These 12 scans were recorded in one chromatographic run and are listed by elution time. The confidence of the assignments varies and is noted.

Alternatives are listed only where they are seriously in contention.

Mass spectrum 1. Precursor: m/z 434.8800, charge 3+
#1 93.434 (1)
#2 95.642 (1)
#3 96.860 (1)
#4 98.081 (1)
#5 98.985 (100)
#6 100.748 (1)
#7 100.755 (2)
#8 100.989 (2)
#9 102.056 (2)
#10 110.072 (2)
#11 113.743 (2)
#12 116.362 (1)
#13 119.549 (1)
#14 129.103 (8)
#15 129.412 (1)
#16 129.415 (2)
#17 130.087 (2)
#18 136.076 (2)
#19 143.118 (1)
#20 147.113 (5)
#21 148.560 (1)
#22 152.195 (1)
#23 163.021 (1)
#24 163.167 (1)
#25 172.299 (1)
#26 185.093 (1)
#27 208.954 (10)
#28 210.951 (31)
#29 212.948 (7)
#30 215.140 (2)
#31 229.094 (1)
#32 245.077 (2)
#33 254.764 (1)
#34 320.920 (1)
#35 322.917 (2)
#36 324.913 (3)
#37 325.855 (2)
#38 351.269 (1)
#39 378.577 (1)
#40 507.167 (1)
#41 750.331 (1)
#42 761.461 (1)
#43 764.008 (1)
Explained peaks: no assignments
Proposed peptide: no reliable match
Precursor neutral mass: 1301.618 Da

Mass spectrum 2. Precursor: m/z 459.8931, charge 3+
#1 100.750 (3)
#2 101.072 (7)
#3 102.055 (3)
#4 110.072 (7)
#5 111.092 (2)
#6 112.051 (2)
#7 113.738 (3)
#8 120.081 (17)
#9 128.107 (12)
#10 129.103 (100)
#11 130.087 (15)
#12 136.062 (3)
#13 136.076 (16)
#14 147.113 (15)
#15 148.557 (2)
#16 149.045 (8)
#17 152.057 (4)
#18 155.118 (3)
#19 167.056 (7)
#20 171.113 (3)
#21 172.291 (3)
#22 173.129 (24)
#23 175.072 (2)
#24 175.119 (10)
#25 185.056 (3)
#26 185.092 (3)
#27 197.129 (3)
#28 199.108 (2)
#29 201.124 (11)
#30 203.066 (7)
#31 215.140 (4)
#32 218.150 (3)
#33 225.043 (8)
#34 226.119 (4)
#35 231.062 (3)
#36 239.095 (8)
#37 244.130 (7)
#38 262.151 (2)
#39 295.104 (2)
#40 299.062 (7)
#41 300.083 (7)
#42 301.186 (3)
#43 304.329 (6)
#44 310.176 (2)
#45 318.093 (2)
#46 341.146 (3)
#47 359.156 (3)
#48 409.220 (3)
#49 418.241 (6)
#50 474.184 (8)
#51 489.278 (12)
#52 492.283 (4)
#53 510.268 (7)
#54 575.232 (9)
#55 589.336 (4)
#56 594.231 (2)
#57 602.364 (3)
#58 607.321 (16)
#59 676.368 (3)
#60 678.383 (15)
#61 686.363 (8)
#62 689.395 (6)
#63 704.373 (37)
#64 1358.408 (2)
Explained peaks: 175.119 is y1; 262.151 is y2; 409.220 is y3; 510.268 is y4; 607.321 is y5; 704.373 is y6; 201.124 is b2; 686.363 is y6-H2O; 173.129 is a2; 359.156 is internal DDK; 474.184 is internal DDKD; 120.081 is immonium F
Proposed peptide: VTDDKDPPTFSR
Reliability: 0.98
Precursor error: +0.2 ppm
Cleavages seen: 7 of 11
Precursor neutral mass: 1376.657 Da
Residues whose order the peaks leave open: V1-T2, D3-D6

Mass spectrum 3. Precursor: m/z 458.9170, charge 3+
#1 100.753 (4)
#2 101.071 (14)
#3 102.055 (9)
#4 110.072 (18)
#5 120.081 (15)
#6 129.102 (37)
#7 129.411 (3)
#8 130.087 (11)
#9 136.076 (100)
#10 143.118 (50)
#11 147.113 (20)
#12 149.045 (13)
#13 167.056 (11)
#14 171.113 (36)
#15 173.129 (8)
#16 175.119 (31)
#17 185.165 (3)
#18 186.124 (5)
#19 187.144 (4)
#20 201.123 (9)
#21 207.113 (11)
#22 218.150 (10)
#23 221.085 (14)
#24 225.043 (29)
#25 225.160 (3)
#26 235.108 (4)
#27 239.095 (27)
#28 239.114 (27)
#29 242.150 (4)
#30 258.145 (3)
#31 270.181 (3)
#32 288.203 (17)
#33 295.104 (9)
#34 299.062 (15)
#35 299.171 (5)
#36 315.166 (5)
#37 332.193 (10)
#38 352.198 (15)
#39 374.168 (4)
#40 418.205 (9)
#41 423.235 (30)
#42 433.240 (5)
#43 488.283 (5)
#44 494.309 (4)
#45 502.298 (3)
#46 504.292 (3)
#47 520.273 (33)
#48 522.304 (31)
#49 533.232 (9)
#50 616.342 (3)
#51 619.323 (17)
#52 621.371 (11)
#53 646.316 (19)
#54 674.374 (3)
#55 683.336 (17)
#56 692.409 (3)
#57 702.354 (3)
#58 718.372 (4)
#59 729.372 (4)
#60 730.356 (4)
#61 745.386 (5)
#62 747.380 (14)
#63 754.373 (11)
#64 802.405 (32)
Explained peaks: no assignments
Proposed peptide: no peptide assigned
Precursor neutral mass: 1373.729 Da

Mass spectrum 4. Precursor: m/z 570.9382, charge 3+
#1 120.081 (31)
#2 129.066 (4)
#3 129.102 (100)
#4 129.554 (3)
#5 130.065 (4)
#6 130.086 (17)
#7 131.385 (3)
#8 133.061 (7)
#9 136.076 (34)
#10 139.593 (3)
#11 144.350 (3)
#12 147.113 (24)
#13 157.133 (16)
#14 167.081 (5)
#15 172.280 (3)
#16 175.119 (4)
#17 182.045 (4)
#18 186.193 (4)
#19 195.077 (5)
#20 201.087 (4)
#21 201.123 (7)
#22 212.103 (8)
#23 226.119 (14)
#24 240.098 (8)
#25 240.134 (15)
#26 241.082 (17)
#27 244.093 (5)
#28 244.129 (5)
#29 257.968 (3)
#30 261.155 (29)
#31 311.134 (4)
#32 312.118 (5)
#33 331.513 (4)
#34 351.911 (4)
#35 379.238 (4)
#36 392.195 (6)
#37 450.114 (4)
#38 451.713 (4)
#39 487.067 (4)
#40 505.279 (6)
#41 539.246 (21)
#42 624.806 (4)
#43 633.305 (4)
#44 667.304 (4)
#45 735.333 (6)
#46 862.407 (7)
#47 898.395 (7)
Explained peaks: no assignments
Proposed peptide: none found
Precursor neutral mass: 1709.793 Da

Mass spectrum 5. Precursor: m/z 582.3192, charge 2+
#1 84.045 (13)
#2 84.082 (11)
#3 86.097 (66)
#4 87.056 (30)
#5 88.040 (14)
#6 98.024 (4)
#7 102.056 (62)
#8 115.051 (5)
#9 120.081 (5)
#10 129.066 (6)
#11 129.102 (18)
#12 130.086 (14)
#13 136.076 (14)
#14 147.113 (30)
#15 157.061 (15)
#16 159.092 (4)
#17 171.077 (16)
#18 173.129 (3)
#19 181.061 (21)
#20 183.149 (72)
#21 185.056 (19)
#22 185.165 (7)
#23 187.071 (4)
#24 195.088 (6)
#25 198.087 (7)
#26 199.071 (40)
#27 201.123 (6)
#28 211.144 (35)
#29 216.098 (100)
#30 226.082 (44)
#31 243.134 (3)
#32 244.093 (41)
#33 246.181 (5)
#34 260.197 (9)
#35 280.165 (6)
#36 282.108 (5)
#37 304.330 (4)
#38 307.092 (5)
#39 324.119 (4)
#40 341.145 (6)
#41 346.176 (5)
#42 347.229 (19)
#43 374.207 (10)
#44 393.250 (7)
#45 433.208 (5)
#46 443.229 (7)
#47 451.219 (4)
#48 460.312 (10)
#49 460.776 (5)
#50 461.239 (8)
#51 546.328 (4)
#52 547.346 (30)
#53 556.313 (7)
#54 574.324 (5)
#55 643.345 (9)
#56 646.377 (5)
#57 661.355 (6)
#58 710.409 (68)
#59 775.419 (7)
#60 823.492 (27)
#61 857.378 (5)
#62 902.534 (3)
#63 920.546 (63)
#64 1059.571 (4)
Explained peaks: no assignments
Proposed peptide: none found
Precursor neutral mass: 1162.624 Da

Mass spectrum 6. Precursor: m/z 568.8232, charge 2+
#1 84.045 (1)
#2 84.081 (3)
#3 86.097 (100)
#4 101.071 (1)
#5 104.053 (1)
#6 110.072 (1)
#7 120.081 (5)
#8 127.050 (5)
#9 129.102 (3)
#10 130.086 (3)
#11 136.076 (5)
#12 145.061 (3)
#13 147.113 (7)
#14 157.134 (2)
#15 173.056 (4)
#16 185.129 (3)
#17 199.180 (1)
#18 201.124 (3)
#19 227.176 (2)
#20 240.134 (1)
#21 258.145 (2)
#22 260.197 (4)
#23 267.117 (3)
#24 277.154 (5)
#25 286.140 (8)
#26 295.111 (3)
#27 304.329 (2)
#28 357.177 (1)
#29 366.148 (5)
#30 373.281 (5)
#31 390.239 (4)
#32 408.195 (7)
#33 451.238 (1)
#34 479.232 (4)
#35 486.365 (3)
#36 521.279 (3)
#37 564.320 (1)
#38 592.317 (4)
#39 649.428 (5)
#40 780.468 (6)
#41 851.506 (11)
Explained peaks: 147.113 is y1; 260.197 is y2; 373.281 is y3; 486.365 is y4; 649.428 is y5; 780.468 is y6; 851.506 is y7; 173.056 is b2; 286.140 is b3; 357.177 is b4; 129.102 is y1-H2O; 130.086 is y1-NH3; 145.061 is a2; 258.145 is a3; 157.134 is internal IA-CO; 185.129 is internal IA; 199.180 is internal LL-CO; 227.176 is internal LL; 267.117 is internal MY-CO; 277.154 is internal YL; 295.111 is internal MY; 366.148 is internal AMY; 390.239 is internal YLL; 408.195 is internal MYL; 479.232 is internal IAMY; 521.279 is internal MYLL; 84.081 is immonium K-NH3; 86.097 is immonium L/I; 104.053 is immonium M; 136.076 is immonium Y
Proposed peptide: GDIAMYLLLK
Reliability: 0.98
Precursor error: +0.6 ppm
Cleavages seen: 8 of 9
Precursor neutral mass: 1135.632 Da
Residues whose order the peaks leave open: G1-D2

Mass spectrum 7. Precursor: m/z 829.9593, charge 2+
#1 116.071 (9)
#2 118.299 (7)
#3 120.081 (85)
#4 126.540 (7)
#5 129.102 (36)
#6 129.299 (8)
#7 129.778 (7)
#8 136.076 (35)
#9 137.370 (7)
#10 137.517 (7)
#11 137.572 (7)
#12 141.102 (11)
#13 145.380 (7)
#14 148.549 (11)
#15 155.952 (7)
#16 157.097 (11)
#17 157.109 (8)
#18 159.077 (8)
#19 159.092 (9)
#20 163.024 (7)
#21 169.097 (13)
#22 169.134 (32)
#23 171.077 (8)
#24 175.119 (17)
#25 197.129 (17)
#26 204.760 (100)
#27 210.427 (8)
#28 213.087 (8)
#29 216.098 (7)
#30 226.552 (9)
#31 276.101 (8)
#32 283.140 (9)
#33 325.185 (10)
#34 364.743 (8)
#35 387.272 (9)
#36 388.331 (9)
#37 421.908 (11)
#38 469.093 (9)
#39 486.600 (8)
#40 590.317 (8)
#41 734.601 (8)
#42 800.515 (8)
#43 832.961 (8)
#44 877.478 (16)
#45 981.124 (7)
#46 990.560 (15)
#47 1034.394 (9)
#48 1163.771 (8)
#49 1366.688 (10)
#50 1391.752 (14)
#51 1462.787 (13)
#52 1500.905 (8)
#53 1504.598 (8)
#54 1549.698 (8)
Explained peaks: 175.119 is y1; 387.272 is y3; 877.478 is y7; 990.560 is y8; 1391.752 is y12; 1462.787 is y13; 197.129 is b2; 157.109 is y1-H2O; 169.134 is a2; 283.140 is internal PAN; 120.081 is immonium F
Proposed peptide: VPANSSLLFEVDVLR
Reliability: 0.90
Precursor error: +0.1 ppm
Cleavages seen: 6 of 14
Precursor neutral mass: 1657.904 Da
Residues whose order the peaks leave open: V1-P2, N4-L7, F9-D12, V13-L14

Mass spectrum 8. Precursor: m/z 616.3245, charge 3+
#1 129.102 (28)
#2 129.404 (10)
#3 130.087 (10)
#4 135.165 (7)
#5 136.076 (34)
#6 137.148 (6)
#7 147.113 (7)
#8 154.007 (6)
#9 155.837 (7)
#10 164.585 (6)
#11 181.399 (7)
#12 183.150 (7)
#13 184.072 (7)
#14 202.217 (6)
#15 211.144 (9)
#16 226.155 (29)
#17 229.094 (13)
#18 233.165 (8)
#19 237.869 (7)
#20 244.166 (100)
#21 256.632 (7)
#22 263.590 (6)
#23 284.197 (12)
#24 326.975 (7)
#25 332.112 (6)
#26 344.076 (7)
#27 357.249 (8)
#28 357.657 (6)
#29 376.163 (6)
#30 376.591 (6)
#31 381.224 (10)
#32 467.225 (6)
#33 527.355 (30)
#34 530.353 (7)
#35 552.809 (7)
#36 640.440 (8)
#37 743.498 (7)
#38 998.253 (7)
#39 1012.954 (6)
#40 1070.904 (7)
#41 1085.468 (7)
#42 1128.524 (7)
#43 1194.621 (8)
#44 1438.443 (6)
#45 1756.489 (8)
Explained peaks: 147.113 is y1; 244.166 is y2; 357.249 is y3; 527.355 is y5; 640.440 is y6; 229.094 is b2; 376.163 is b3; 129.102 is y1-H2O; 130.087 is y1-NH3; 226.155 is y2-H2O; 183.150 is internal IP-CO; 211.144 is internal IP; 284.197 is internal LGI; 136.076 is immonium Y
Proposed peptide: NNFMKDYFFLGIIPK
Reliability: 0.99
Precursor error: +1.6 ppm
Cleavages seen: 7 of 14
Precursor neutral mass: 1845.952 Da
Residues whose order the peaks leave open: M4-F9, G11-I12

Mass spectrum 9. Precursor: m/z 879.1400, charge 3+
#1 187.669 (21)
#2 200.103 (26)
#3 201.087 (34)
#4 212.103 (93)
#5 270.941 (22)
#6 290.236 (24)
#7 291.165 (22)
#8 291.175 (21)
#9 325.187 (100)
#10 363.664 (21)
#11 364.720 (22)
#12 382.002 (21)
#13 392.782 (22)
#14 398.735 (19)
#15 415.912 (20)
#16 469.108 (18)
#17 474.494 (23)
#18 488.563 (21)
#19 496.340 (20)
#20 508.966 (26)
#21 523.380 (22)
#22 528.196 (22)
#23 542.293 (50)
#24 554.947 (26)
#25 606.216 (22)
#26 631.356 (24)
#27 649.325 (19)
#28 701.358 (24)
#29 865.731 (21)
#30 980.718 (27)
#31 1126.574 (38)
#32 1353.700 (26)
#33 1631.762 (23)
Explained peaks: no assignments
Proposed peptide: none found
Precursor neutral mass: 2634.398 Da

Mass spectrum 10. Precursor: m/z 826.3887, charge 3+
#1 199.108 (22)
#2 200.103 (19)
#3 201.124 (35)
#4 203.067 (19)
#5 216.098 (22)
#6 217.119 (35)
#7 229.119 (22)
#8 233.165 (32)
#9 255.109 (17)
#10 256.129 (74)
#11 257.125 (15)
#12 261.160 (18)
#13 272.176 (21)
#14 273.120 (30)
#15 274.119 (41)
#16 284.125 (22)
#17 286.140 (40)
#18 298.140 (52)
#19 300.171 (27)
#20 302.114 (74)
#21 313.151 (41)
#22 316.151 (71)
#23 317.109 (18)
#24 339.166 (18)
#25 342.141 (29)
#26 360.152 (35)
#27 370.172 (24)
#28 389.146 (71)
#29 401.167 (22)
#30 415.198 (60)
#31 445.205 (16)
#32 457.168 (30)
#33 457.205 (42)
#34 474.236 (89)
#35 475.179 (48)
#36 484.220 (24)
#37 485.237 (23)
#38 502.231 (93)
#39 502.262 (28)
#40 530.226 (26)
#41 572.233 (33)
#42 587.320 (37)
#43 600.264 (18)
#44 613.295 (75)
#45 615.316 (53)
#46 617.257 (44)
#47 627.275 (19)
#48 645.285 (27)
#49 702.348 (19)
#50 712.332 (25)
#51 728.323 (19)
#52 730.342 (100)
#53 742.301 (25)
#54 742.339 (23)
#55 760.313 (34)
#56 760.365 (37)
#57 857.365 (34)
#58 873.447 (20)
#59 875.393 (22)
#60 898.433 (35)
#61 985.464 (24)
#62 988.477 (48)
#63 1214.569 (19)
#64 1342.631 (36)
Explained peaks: no assignments
Proposed peptide: unknown
Precursor neutral mass: 2476.144 Da

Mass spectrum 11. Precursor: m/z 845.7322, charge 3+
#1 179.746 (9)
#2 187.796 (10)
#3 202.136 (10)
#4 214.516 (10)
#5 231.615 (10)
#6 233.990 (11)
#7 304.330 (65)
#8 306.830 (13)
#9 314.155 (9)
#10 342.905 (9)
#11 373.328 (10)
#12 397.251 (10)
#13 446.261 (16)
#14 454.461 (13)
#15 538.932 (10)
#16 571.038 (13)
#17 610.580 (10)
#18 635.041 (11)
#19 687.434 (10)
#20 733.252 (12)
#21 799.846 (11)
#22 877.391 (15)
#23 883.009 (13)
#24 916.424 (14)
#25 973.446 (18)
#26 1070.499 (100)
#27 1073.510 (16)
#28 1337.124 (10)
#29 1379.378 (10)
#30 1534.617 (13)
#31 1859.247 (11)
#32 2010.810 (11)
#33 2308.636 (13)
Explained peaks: 446.261 is y4; 916.424 is y8; 973.446 is y9; 1070.499 is y10; 877.391 is b7; 1073.510 is b9-H2O
Proposed peptide: MPSWFDILTLNM(ox)PGPEDEEGIK
Reliability: 0.60
Precursor neutral mass: 2534.175 Da

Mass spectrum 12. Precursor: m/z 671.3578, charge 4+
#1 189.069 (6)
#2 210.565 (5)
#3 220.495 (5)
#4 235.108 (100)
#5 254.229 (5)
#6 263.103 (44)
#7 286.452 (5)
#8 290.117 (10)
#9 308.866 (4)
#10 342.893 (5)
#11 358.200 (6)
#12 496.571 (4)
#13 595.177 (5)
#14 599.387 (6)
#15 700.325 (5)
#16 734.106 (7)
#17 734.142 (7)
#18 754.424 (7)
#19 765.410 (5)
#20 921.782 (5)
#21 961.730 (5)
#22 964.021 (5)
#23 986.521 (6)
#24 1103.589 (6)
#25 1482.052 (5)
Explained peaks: no assignments
Proposed peptide: no confident match
Precursor neutral mass: 2681.402 Da

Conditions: Peptides were produced with trypsin as the protease. Run on Q Exactive.